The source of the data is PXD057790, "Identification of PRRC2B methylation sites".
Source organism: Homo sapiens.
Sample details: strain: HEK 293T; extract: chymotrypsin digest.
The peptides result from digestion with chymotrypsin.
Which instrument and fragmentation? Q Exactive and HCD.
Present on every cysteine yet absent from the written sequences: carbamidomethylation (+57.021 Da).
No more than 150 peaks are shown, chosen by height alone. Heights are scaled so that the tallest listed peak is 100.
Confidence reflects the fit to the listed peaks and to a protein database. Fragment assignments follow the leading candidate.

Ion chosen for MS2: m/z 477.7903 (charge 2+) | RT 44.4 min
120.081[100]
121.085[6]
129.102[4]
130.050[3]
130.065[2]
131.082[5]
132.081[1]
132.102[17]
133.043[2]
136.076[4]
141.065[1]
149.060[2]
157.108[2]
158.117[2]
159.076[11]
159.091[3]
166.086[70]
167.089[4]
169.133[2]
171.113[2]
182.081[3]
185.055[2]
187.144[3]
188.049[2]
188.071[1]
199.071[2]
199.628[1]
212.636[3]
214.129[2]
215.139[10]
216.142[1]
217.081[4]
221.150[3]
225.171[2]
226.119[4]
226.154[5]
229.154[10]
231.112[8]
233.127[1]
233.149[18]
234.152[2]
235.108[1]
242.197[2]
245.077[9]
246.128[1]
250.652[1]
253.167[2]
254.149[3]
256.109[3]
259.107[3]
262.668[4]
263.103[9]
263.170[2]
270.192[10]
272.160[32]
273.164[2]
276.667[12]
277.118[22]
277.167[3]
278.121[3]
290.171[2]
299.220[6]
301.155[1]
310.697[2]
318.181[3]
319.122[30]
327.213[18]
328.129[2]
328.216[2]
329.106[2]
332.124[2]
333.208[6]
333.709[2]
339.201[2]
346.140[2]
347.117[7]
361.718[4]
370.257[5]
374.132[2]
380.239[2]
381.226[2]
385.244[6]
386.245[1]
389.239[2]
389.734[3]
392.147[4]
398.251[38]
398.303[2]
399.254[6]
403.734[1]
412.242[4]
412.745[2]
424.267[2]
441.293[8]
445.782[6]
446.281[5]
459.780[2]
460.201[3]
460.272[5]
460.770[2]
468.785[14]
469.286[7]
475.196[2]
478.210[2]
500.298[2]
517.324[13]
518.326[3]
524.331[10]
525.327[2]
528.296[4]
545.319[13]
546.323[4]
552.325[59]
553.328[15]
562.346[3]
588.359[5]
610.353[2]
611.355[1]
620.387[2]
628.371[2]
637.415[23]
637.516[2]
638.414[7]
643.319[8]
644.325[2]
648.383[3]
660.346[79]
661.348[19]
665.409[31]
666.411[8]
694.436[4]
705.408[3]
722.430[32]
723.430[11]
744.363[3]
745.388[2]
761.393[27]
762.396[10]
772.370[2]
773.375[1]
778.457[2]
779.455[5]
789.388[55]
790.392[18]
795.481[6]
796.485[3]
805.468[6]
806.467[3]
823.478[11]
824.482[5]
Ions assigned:
* 552.325 = b5
* 722.430 = b7
* 272.160 = y3-H2O
* 665.409 = b6
* 637.415 = a6
* 233.149 = y2
* 327.213 = b3
* 132.102 = y1
* 553.328 = b5 M+1
* 468.785 = precursor-H2O++
* 276.667 = b5++
* 723.430 = b7 M+1
* 823.478 = b8
* 215.139 = y2-H2O
* 524.331 = a5
* 666.411 = b6 M+1
* 469.286 = precursor-H2O++ M+1
* 638.414 = a6 M+1
* 795.481 = a8
* 385.244 = y4-H2O
* 805.468 = b8-H2O
* 333.208 = b6++
* 299.220 = a3
* 824.482 = b8 M+1
* 694.436 = a7
* 361.718 = b7++
* 412.242 = b8++
* 806.467 = b8-H2O M+1
* 796.485 = a8 M+1
* 705.408 = b7-NH3
* 277.167 = b5++ M+1
* 212.636 = b4++
* 648.383 = b6-NH3
* 290.171 = y3
* 424.267 = b4
* 273.164 = y3-H2O M+1
* 328.216 = b3 M+1
* 339.201 = int LPQ
* 628.371 = y6
* 234.152 = y2 M+1
* 610.353 = y6-H2O
* 412.745 = b8++ M+1
* 214.129 = b2
* 333.709 = b6++ M+1
* 403.734 = b8-NH3++
* 386.245 = y4-H2O M+1
* 611.355 = y6-H2O M+1
* 216.142 = y2-H2O M+1
Leading candidate: RGLPQLGTL
Certainty: 98%
Modifications: none | Elemental formula: C42H75N13O12 | Calculated monoisotopic mass: 953.5658 Da | Precursor mass error: +0.2 ppm | Explained intensity: 35% | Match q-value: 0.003 | Termini: one end was not made by the enzyme